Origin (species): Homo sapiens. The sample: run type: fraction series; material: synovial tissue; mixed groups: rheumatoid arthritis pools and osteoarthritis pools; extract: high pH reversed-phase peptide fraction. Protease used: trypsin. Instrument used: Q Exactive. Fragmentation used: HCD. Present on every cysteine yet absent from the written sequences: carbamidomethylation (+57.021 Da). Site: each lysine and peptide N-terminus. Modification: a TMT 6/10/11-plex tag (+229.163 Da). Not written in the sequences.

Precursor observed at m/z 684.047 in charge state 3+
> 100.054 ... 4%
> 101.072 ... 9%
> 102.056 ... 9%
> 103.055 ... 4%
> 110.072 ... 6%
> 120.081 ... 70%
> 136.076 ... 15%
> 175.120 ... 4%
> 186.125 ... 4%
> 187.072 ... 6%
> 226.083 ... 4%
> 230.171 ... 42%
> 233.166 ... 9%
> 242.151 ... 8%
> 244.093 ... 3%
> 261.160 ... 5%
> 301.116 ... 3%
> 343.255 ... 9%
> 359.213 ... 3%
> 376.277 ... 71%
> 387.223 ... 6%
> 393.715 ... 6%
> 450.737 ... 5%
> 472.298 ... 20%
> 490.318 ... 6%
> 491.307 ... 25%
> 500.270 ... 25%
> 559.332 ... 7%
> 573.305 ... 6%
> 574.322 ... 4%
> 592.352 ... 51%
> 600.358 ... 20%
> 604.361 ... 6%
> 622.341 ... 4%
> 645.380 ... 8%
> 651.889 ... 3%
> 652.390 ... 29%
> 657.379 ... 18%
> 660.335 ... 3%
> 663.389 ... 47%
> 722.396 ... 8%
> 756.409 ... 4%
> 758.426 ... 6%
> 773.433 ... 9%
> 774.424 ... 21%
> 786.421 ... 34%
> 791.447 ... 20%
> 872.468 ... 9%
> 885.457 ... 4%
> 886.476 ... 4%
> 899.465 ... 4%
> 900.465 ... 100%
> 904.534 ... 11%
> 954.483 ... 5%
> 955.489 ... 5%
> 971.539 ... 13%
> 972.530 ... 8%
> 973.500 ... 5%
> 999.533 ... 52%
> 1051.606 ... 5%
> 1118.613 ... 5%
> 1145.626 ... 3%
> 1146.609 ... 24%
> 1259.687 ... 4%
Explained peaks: y1 +K = 376.277, y2 +D = 491.307, y3 +T = 592.352, y4 +A = 663.389, y5 +Q = 791.447, y6 +L = 904.534, y7 +F = 1051.606, b1 +L = 343.255, b2 +E = 472.298, b3 +Q = 600.358, b4 +G = 657.379, b5 +E = 786.421, b6 +N = 900.465, b7 +V = 999.533, b8 +F = 1146.609, b9 +L = 1259.687, y4-18 = 645.380, y5-18 = 773.433, y5-17 = 774.424, y5-18^2 = 387.223, a5 = 758.426, a6 = 872.468, a7 = 971.539, a8 = 1118.613, int GE = 187.072, int EN-18 = 226.083, int FL-28 = 233.166, int LQ = 242.151, int EN = 244.093, int FL = 261.160, int GEN = 301.116, Q immonium = 101.072, E immonium = 102.056, F immonium = 120.081, whole tag = 230.171
Proposed sequence: LEQGENVFLQATDK (confidence 99%)
Monoisotopic mass: 2049.1148 Da
Matched intensity: 80%
Source protein: Complement C1q subcomponent subunit B (C1QB, P02746)
Protein positions: 216-229
Order not shown by the fragments: none